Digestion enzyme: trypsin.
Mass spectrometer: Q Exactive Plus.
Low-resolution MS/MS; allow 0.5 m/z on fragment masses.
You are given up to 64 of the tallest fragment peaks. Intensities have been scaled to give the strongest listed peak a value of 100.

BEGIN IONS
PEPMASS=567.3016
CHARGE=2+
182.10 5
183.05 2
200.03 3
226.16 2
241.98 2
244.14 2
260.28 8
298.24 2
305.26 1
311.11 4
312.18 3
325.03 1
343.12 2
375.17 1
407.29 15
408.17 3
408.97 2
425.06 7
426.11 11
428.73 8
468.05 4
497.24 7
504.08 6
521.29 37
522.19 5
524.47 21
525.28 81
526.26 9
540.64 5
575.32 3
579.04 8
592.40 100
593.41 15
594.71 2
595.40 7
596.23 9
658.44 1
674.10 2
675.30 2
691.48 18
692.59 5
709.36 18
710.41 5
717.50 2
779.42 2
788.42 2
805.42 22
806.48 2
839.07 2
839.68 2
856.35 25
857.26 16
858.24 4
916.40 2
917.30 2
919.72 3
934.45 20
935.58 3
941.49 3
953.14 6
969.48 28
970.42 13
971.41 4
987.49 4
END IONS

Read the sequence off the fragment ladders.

With m/z 567.3016 and charge 2+, the precursor has a neutral mass of 1132.589 Da.

The y ladder begins at 19.018 (water plus a proton) and is read from the C-terminus:
y2 260.28: +241.26 = tentatively K/Q + L/I, order unknown
y3 407.29: +147.01 = F
y4 521.29: +114.00 = N
y5 592.40: +71.11 = A
y6 691.48: +99.08 = V
y7 805.42: +113.94 = N
y8 934.45: +129.03 = E
Last y -> MH+ (whole peptide): 199.15 = tentatively A + K/Q, order unknown

b ladder, starting at 1.007 for a proton, read from the N-terminus:
b2 200.03: +199.02 = tentatively A + K/Q, order unknown
b? 987.49: +787.46 = a gap (residues unknown)
From: last b ion; to: whole peptide (MH+ - H2O); difference: 128.10 = K/Q

Given the precursor mass, the b ion at 987.49 and the y ion at 260.28 break bonds that are 113.17 apart: L/I

Reading, N- to C-terminus: <gap 199.02>ENVANFL(K/Q) (unresolved stretches are given as masses). Mass does not tell L from I, so L stands for either.

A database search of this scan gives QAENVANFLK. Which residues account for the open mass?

QA accounts for the 199.02 gap (calc. 199.096).
The whole peptide comes to 1132.588 Da, against 1132.589 measured.

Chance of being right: 0.99
Interpreted peaks:
260.28  y2 +LK
407.29  y3 +F
521.29  y4 +N
592.40  y5 +A
691.48  y6 +V
805.42  y7 +N
934.45  y8 +E
200.03  b2 +QA
987.49  b9
575.32  y5-NH3
788.42  y7-NH3
182.10  b2-H2O
311.11  b3-H2O
426.11  b4-NH3
525.28  b5-NH3
595.40  b6-H2O
596.23  b6-NH3
709.36  b7-H2O
856.35  b8-H2O
969.48  b9-H2O
408.17  y3+i
522.19  y4+i
526.26  b5-NH3+i
593.41  y5+i
692.59  y6+i
806.48  y7+i
857.26  b8-H2O+i
935.58  y8+i
970.42  b9-H2O+i